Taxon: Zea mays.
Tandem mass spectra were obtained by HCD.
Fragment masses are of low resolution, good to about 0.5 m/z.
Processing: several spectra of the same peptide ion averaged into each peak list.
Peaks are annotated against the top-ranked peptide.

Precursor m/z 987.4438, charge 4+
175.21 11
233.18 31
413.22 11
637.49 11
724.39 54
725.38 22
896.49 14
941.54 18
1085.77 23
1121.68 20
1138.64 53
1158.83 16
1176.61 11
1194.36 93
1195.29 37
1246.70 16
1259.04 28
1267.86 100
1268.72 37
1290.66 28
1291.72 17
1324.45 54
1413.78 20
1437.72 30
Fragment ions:
941.54  y(9)
1290.66  y(12) +FDS
1437.72  y(13) +F
1194.36  y(22)²⁺
1267.86  y(23)²⁺ +F
1324.45  y(24)²⁺ +L
724.39  b(6)
1413.78  b(12)
1158.83  b(20)²⁺
1246.70  b(22)-H2O²⁺
1259.04  y(23)-NH3²⁺ or y(23)-H2O²⁺
725.38  b(6)+i
1291.72  y(12)+i
Proposed sequence: YENM(+15.99)GLSM(+15.99)QDVLFLANDDNIGHFFDSTLEHGADAK (60%)